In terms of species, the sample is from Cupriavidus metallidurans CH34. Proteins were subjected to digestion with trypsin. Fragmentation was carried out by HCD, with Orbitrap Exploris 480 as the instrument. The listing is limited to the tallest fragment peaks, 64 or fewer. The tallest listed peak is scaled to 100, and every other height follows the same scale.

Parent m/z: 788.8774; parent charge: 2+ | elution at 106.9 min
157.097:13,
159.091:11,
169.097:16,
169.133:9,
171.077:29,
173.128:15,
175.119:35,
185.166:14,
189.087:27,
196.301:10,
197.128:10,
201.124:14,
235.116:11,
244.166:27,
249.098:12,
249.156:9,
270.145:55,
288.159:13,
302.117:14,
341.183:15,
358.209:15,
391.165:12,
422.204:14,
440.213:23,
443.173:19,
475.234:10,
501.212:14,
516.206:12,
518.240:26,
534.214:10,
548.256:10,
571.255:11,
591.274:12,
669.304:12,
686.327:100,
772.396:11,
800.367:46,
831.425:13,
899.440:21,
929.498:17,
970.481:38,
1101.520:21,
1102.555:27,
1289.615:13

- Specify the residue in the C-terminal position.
  That is lysine (K).

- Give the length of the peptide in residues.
  Peptide length = 15 residues.

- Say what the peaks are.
  * 244.166 = y2 +PK
* 358.209 = y3 +N
* 518.240 = y4 +C(cam)
* 686.327 = y6 +PA
* 800.367 = y7 +N
* 899.440 = y8 +V
* 970.481 = y9 +A
* 1101.520 = y10 +M
* 189.087 = b2 +ST
* 341.183 = y3-NH3
* 501.212 = y4-NH3
* 669.304 = y6-NH3
* 171.077 = b2-H2O
* 270.145 = b3-H2O
* 169.097 = int(PA)
* 173.128 = int(TV-CO)
* 201.124 = int(TV)
* 391.165 = int(STMA)
* 443.173 = int(NPAC(cam))

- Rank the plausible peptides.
  STVSTMAVNPAC(cam)NPK, high, 99%

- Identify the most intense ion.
  mz=686.327; ion=y6; description=the last 6 residues (PACNPK), charge 1+

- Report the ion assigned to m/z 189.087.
  Ion b2 is the peak at m/z 189.087: the first 2 residues (ST), charge 1+.

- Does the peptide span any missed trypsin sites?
  It has none.

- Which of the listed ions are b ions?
  b2.